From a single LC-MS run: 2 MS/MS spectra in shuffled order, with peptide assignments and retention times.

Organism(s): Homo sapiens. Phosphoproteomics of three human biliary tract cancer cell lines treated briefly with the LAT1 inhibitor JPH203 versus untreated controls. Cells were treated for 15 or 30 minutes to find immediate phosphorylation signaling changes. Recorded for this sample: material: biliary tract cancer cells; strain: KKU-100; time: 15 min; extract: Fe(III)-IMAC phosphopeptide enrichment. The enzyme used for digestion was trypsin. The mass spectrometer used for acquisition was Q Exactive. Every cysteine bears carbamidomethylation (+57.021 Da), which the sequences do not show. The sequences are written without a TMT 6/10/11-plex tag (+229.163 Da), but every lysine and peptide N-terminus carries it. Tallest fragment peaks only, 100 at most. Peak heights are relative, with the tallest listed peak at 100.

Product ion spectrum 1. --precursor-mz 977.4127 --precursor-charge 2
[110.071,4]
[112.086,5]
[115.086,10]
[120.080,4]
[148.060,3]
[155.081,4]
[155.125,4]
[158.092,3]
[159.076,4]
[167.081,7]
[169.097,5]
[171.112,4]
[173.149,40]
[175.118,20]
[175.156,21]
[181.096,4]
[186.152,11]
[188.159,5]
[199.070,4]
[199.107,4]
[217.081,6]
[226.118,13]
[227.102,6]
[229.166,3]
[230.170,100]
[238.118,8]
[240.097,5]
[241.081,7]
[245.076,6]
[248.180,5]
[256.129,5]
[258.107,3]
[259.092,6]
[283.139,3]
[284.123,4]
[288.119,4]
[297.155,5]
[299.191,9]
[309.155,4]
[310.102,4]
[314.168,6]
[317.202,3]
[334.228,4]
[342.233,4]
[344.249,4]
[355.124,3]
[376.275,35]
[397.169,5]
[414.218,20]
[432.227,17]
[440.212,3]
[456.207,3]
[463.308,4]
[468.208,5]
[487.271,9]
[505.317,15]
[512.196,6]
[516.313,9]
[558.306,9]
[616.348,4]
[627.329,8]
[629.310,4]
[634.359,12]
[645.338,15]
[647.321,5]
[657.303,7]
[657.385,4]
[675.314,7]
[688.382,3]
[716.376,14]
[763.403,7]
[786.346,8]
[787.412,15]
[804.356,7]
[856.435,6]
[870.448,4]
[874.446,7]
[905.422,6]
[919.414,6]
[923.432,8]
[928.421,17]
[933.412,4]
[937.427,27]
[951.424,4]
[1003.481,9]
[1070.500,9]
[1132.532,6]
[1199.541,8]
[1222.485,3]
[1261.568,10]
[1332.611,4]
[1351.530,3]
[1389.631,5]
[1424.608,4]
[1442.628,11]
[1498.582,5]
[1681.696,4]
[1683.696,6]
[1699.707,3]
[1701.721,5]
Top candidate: S[+79.9663]DGGEEFCEEEK (prob. 0.99)
Peak annotations: 120.080 Imm-F; 230.170 cleaved tag; 376.275 y1; 397.169 b1; 414.218 b2-H3PO4; 505.317 y2; 512.196 b2; 616.348 y3-H2O; 634.359 y3; 657.303 b5-H3PO4; 763.403 y4; 786.346 b6-H3PO4; 905.422 y5-H2O; 923.432 y5; 928.421 parent-H3PO4++; 933.412 b7-H3PO4; 1070.500 y6; 1199.541 y7; 1222.485 b9-H3PO4; 1351.530 b10-H3PO4; 1424.608 y10-H2O; 1442.628 y10
Retention time: 57.7 min

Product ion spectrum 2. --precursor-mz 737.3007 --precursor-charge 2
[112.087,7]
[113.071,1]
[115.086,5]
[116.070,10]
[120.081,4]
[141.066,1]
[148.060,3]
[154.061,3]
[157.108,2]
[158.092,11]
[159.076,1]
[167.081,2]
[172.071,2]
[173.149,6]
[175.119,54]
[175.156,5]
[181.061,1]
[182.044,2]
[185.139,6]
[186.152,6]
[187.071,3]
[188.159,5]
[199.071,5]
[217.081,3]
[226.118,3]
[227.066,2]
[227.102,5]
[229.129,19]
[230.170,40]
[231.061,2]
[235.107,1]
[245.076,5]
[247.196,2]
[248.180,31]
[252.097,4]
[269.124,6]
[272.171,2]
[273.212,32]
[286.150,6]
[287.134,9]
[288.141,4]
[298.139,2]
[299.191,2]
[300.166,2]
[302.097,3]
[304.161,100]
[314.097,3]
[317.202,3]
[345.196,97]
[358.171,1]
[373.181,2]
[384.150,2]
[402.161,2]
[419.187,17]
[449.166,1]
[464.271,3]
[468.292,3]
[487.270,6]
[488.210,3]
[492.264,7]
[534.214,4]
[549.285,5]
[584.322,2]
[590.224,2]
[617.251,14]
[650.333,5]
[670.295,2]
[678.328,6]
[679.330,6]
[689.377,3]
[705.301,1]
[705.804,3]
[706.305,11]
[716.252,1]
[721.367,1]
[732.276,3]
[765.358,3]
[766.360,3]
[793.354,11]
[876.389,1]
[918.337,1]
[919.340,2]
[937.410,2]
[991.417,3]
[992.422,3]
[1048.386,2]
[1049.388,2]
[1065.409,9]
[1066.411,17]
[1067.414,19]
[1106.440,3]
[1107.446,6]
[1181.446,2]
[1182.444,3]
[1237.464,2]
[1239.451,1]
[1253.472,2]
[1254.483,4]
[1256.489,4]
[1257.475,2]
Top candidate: N[+0.9840]FGEDM[+15.9949]DDER (prob. 0.99)
Peak annotations: 112.087 Imm-R-NH3; 120.081 Imm-F; 157.108 y1-H2O; 158.092 y1-NH3; 159.076 GE-CO internal; 175.119 y1; 187.071 GE internal; 217.081 ED-CO internal; 227.066 ED-H2O internal; 230.170 cleaved tag; 231.061 DD internal; 245.076 ED internal; 286.150 y2-H2O; 287.134 y2-NH3; 302.097 GED internal; 304.161 y2; 317.202 a1; 345.196 b1; 402.161 y3-NH3; 419.187 y3; 449.166 FGED internal; 464.271 a2; 492.264 b2; 534.214 y4; 549.285 b3; 617.251 y5-CH4SO; 650.333 a4; 678.328 b4; 705.301 parent-CH4SO++; 732.276 y6-CH4SO; 765.358 a5; 793.354 b5; 876.389 b6-CH4SO; 918.337 y8-CH4SO; 919.340 y8-CH4SO 13C; 991.417 b7-CH4SO; 992.422 b7-CH4SO 13C; 1065.409 y9-CH4SO; 1106.440 b8-CH4SO
Retention time: 45.9 min